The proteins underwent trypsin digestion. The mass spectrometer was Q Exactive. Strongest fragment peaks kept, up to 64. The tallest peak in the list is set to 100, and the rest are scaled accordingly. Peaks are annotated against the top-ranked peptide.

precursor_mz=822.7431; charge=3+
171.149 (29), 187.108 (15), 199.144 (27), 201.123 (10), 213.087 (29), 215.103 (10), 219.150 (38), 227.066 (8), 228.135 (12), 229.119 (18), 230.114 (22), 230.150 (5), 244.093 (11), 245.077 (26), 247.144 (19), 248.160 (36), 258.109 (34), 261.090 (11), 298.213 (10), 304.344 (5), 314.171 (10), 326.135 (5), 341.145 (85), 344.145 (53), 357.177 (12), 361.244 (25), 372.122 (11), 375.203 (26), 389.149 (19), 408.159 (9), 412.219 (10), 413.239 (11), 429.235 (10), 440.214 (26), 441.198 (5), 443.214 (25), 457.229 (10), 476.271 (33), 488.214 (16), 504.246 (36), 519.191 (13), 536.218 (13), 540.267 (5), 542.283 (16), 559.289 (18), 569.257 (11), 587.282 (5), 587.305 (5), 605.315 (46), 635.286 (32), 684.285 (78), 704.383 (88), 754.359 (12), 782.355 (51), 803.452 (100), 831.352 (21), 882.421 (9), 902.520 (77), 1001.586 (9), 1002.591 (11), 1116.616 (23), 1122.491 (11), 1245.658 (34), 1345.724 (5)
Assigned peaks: 248.16 [y2], 361.24 [y3], 476.27 [y4], 605.32 [y5], 704.38 [y6], 803.45 [y7], 902.52 [y8], 1001.59 [y9], 1116.62 [y10], 1245.66 [y11], 247.14 [b2], 375.20 [b3], 504.25 [b4], 635.29 [b5], 782.36 [b6], 1122.49 [b9], 230.15 [y2-H2O], 587.31 [y5-H2O], 219.15 [a2], 754.36 [a6], 171.15 [VV-CO internal], 187.11 [DV-CO internal], 199.14 [VV internal], 201.12 [VE-CO internal], 213.09 [PD internal], 215.10 [DV internal], 227.07 [ED-H2O internal], 228.14 [VQ internal], 229.12 [VE internal], 230.11 [QE-CO internal], 244.09 [DQ internal], 245.08 [ED internal], 258.11 [QE internal], 261.09 [EM internal], 298.21 [VVV internal], 314.17 [DVV internal], 326.14 [VED-H2O internal], 341.15 [PDQ internal], 344.15 [VED internal], 357.18 [VQE internal], 389.15 [QEM internal], 408.16 [EMF internal], 413.24 [DVVV internal], 440.21 [PDQV internal], 443.21 [VEDV internal], 457.23 [VEDL internal], 488.21 [FPDQ internal], 536.22 [QEMF internal], 569.26 [PDQVE internal], 684.29 [PDQVED internal], 1002.59 [y9 M+1]
Peptide matches:
1. FVQEMFPDQVEDVVVVEDLTK [confident, 99%]
Chemical formula: C111H172N24O37S | Error: +1.6 ppm | Intensity explained: 91% | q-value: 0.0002